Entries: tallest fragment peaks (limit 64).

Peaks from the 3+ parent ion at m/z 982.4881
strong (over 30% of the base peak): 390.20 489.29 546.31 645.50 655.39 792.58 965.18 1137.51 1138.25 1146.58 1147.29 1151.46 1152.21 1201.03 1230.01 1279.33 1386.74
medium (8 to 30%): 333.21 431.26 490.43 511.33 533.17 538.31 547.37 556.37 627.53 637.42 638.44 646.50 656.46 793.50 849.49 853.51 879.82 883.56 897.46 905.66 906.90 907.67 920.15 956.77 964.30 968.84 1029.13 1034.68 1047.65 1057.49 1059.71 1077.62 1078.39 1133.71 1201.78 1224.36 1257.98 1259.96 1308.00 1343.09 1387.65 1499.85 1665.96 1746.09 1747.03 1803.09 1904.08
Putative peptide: AVAGEAGVPFFSC[+71.0371]AASEFVELFVGVGASR [60%]
Fragment assignments:
ion	m/z
y3	333.21
y4	390.20
y5	489.29
y6	546.31
y7	645.50
y8	792.58
y9	905.66
y10	1034.68
y23^2	1224.36
y24^2	1259.96
b7	556.37
b8	655.39
b17	1665.96
b19^2	956.77
b21^2	1077.62
b22^2	1151.46
b23^2	1201.03
b27^2	1343.09
b7-H2O	538.31
b8-H2O	637.42
y7-H2O or a8	627.53
y17^2 or b18^2	906.90
y11 or b12	1133.71
y5 iso1	490.43
y6 iso1	547.37
b8-H2O iso1	638.44
y7 iso1	646.50
b8 iso1	656.46
y8 iso1	793.50

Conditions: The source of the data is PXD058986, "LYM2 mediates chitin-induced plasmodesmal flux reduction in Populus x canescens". Species: Populus tremula x Populus alba. Sample details: strain: INRA 717-1B4; material: leaf; extract: chitin bead affinity pull-down, SDS-PAGE gel slice in-gel tryptic digest. Proteolysis was carried out with trypsin. MS instrument: LTQ Orbitrap Velos. Fragment m/z values are accurate only to about 0.5.